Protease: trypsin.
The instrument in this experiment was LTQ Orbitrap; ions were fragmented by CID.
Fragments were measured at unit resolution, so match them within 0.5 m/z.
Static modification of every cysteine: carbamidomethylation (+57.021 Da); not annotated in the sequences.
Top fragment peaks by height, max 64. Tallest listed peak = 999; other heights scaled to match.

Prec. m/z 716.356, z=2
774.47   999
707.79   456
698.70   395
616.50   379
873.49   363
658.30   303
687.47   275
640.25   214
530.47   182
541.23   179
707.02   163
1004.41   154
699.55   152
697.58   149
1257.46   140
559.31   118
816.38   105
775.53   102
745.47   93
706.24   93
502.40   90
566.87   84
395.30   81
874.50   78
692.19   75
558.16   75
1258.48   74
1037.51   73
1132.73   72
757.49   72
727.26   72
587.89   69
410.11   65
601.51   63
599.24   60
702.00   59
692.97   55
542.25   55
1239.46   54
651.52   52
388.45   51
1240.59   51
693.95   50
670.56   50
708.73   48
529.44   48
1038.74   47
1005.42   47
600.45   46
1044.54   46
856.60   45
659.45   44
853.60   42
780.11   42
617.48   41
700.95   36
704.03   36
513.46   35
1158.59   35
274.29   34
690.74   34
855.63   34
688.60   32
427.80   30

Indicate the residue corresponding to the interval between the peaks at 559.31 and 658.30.
Gap: 98.99 | Match: valine (V) | Residue mass: 99.07

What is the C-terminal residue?
The residue is arginine (R).

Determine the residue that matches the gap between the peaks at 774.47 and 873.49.
The spacing comes out at 99.02. That corresponds to valine (V), residue mass 99.07.

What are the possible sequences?
EAVQMVSANNNVR, 99%

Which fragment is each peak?
y2 = 274.29, y3 = 388.45, b4-H2O = 410.11, y4 = 502.40, b5-H2O = 541.23, b5 = 559.31, y10(2+) = 566.87, y5-NH3 = 599.24, y5 or y11(2+) = 616.50, b6-H2O = 640.25, b6 = 658.30, b6 iso1 = 659.45, y6 = 687.47, y6 iso1 = 688.60, p-H2O(2+) = 707.79, b7-H2O = 727.26, b7 = 745.47, y7-NH3 = 757.49, y7 = 774.47, y7 iso1 = 775.53, b8 = 816.38, y8-H2O = 855.63, y8-NH3 = 856.60, y8 = 873.49, y8 iso1 = 874.50, y9 = 1004.41, y9 iso1 = 1005.42, b10 = 1044.54, y10 = 1132.73, b11 = 1158.59, b12 = 1257.46, b12 iso1 = 1258.48

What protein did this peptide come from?
N-acetyl-gamma-glutamyl-phosphate reductase (argC, Q1MIP7), residues 65 to 77.

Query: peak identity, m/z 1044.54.
The peak at m/z 1044.54 is b10: the first 10 residues (EAVQMVSANN), charge 1+.

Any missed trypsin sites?
Count: 0.

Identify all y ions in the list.
y2, y3, y4, y6, y7, y8, y9 and y10.